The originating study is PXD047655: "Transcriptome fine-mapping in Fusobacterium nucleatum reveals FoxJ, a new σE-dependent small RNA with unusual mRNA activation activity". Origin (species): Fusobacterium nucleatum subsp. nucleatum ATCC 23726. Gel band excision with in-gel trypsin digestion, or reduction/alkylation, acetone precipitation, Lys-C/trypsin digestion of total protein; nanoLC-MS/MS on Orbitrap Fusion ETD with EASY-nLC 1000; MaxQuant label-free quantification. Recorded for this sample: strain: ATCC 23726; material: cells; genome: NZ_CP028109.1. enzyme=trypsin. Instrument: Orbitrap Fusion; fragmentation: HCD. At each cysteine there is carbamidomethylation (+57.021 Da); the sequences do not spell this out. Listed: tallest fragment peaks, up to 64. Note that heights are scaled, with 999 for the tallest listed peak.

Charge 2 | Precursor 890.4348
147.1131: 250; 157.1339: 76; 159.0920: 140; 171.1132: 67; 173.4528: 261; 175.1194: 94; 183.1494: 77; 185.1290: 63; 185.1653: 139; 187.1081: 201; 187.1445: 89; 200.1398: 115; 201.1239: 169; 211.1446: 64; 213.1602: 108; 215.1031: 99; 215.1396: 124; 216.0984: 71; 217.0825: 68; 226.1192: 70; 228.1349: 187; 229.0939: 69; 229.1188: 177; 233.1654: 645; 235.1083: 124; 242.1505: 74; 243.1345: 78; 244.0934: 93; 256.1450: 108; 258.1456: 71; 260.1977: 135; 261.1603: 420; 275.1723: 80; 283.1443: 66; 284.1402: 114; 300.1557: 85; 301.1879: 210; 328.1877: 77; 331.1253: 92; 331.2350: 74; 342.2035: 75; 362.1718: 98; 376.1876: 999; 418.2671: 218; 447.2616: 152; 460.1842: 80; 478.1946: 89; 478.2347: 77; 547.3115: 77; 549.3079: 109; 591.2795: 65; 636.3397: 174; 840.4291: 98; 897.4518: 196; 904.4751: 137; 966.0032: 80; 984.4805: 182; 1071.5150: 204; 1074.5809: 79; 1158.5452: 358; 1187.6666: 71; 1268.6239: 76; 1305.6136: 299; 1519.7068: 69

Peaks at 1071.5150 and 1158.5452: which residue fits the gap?
The separation is 87.0302, consistent with serine (S) at residue mass 87.0320.

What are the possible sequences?
* FLDVFSSSGGFSMSALK [high, 99%]

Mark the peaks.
{"147.1131": "y1", "260.1977": "y2", "331.2350": "y3", "418.2671": "y4", "549.3079": "y5", "636.3397": "y6", "840.4291": "y8", "897.4518": "y9", "984.4805": "y10", "1071.5150": "y11", "1158.5452": "y12", "1305.6136": "y13", "1519.7068": "y15", "261.1603": "b2", "376.1876": "b3", "233.1654": "a2", "157.1339": "internal-AL-CO", "185.1290": "internal-AL", "187.1081": "internal-DV-CO", "201.1239": "internal-LD-CO", "215.1031": "internal-DV", "229.1188": "internal-LD", "235.1083": "internal-FS", "328.1877": "internal-LDV", "362.1718": "internal-DVF"}

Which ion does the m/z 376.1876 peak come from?
The ion observed at m/z 376.1876 is b3. It represents the first 3 residues (FLD), charge 1+.

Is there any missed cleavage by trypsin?
No.

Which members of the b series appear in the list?
b2 and b3.

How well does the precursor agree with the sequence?
Theoretical m/z = 890.4347, thus error = +0.1 ppm.